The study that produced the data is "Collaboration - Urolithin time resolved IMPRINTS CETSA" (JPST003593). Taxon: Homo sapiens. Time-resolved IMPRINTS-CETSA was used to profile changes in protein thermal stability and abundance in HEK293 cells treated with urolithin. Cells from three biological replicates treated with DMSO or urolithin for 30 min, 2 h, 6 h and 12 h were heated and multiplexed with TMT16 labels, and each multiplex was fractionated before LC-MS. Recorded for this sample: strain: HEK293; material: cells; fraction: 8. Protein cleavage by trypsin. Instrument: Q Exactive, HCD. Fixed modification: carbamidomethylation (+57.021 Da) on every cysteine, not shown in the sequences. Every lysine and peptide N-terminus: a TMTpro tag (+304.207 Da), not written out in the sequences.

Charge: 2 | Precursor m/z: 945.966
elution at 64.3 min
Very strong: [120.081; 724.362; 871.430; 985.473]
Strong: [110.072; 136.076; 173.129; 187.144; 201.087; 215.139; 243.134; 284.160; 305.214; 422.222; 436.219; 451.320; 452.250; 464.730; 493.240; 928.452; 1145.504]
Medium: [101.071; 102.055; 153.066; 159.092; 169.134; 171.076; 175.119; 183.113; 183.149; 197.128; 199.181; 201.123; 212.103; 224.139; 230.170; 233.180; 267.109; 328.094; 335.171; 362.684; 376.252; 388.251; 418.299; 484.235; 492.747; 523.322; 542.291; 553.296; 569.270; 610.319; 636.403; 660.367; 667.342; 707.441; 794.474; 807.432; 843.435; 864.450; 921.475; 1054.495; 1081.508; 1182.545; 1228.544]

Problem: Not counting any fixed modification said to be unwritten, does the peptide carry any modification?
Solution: Yes, this peptide has oxidation on M1.

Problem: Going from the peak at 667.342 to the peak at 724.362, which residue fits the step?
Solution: A gap of 57.020 fits glycine (G), residue mass 57.021.

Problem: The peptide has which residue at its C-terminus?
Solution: A, alanine.

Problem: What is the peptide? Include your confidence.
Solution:
1. M(ox)TGGGFGGCTVTLLEA [firm]

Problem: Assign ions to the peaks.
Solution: immonium F 120.081; b5 724.362; b8 985.473; b6 871.430; b7 928.452; b1 452.250; y2-H2O 201.087; b9 1145.504; tag ion 305.214; b4 667.342; b8-CH4SO 921.475; b6-CH4SO 807.432; b7-CH4SO 864.450; a6 843.435; b3 610.319; b2 553.296; b5-CH4SO 660.367; b9-CH4SO 1081.508; b10-H2O 1228.544; immonium E 102.055

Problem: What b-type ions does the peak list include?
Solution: b1, b2, b3, b4, b5, b6, b7, b8 and b9.